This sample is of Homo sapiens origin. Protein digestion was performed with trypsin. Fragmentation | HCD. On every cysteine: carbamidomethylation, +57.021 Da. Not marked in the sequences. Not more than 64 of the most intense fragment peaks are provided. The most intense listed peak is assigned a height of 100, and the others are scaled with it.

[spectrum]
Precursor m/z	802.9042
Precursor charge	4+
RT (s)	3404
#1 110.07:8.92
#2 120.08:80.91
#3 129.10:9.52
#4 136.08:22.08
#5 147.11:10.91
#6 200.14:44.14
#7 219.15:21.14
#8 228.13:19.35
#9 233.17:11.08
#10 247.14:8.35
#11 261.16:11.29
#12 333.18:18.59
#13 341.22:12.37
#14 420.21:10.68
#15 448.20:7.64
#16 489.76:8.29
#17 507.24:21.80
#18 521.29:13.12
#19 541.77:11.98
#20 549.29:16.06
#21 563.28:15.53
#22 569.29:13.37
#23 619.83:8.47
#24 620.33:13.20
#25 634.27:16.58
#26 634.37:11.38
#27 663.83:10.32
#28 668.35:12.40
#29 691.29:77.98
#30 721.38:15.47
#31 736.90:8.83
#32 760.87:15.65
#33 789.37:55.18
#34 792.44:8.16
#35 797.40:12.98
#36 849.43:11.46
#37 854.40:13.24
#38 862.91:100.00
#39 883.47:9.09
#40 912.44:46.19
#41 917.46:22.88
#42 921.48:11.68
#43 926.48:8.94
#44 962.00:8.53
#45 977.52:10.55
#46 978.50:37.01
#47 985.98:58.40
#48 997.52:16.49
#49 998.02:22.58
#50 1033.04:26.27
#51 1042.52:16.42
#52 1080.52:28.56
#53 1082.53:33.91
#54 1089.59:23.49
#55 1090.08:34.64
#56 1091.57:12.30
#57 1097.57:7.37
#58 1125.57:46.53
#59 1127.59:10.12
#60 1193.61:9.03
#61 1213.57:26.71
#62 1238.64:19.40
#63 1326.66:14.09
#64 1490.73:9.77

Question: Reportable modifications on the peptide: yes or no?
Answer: None to report.

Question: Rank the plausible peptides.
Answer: INHGVLSAEGFLFVFGGQDENKQTLSSGEK (very strong)

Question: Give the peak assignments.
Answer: 110.07 is imm. H | 120.08 is imm. F | 129.10 is y1-H2O | 147.11 is y1 | 200.14 is a2 | 219.15 is int. FV-CO | 228.13 is b2 | 233.17 is int. FL-CO | 247.14 is int. FV | 261.16 is int. FL | 333.18 is y3 | 420.21 is y4 | 489.76 is b10^2 | 507.24 is y5 | 521.29 is b5 | 563.28 is b11^2 | 619.83 is b12^2 | 620.33 is y6 | 634.37 is b6 | 721.38 is y7 | 760.87 is y14^2 | 789.37 is y15^2 | 792.44 is b8 | 849.43 is y8 | 854.40 is y16-NH3^2 | 862.91 is y16^2 | 912.44 is y17^2 | 921.48 is b9 | 977.52 is y9 | 978.50 is b10 | 985.98 is y18^2 | 1042.52 is y19^2 | 1091.57 is y10 | 1097.57 is a11 | 1125.57 is b11 | 1238.64 is b12
Looks chimeric with: HNFGIVEIDGMLYILGGEDGEK (3+, m/z 802.73): 448.20 is y4 | 569.29 is b5 | 634.27 is y6 | 668.35 is b6 | 691.29 is y7 | 797.40 is b7 | 917.46 is y9 | 1080.52 is y10 | 1082.53 is b10 | 1193.61 is y11 | 1213.57 is b11 | 1326.66 is b12